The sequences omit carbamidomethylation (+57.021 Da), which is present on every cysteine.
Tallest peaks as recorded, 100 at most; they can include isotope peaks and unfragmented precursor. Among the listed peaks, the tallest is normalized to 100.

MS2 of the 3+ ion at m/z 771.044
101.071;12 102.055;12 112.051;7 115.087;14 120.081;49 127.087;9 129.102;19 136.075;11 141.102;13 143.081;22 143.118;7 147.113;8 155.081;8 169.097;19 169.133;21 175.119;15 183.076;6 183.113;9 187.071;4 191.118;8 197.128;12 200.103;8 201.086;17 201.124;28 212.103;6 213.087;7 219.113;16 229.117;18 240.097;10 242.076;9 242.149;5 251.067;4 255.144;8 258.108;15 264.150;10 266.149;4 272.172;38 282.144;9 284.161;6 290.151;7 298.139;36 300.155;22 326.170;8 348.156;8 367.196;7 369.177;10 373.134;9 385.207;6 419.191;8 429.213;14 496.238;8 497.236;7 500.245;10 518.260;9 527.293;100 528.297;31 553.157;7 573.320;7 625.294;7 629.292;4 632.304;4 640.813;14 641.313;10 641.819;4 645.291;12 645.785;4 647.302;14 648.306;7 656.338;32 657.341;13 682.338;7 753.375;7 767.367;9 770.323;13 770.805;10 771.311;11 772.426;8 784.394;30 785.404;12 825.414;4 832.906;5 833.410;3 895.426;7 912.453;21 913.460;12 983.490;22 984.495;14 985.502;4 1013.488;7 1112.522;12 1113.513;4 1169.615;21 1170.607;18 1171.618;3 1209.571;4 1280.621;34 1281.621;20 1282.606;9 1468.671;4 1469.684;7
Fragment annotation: 175.119 y1, 272.172 y2, 527.293 y5, 264.150 y5^2, 656.338 y6, 784.394 y7, 912.453 y8, 983.490 y9, 1112.522 y10, 1280.621 y12, 640.813 y12^2, 229.117 b2, 300.155 b3, 518.260 b5, 647.302 b6, 255.144 y2-17, 767.367 y7-17, 895.426 y8-17, 632.304 y12-17^2, 682.338 y13-18^2, 282.144 b3-18, 429.213 b4-18, 500.245 b5-18, 629.292 b6-18, 825.414 b8-18, 1013.488 b10-18, 102.055 a1, 201.124 a2, 127.087 PG-28 internal, 141.102 PA-28 internal, 155.081 PG internal, 169.097 PA internal, 169.133 PV-28 internal, 183.076 AE-18 internal, 191.118 AF-28 internal, 197.128 PV internal, 200.103 AQ internal, 201.086 AE internal, 219.113 AF internal, 240.097 QE-18 internal, 258.108 QE internal, 266.149 PVS-18 internal, 284.161 PVS internal, 290.151 AFA internal, 298.139 AEP internal, 326.170 EPV internal, 348.156 FAE internal, 369.177 PAEA internal, 385.207 PVST internal, 419.191 AFAE internal, 497.236 PAEAQ internal, 625.294 PAEAQQ internal, 101.071 imm. Q, 120.081 imm. F, 528.297 y5 isotope, 641.313 y12^2 isotope, 641.819 y12^2 2nd isotope, 648.306 b6 isotope, 657.341 y6 isotope, 785.404 y7 isotope, 913.460 y8 isotope, 984.495 y9 isotope, 985.502 y9 2nd isotope, 1281.621 y12 isotope
Match: EVAFAEPVSTPAEAQQEPGTPR
Certainty: almost certain
Modified residues: none; Calculated mass: 2310.1128 Da; Bonds covered: 13 of 21; Measured neutral mass: 2310.110 Da

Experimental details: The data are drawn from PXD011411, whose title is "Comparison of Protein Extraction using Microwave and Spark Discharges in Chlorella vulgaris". Biological source: Chlorella vulgaris. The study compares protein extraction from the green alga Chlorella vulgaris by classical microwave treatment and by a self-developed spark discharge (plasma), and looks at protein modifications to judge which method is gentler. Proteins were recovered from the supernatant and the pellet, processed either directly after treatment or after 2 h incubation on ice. The enzyme used for digestion was trypsin. Instrument: Q Exactive (fragmentation by HCD).